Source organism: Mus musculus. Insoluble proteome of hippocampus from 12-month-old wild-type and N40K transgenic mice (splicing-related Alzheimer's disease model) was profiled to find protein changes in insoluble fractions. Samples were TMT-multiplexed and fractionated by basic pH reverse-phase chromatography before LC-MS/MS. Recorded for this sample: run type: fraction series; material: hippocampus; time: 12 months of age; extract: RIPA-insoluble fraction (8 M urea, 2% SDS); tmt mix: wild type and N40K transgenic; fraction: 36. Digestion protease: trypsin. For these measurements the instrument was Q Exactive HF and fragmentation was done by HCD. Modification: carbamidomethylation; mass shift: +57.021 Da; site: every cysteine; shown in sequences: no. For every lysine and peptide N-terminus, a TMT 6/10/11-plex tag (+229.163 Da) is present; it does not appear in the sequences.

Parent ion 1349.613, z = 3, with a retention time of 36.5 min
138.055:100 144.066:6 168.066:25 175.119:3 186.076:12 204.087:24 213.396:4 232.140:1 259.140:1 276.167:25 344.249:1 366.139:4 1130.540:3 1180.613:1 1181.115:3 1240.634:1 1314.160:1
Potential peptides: unknown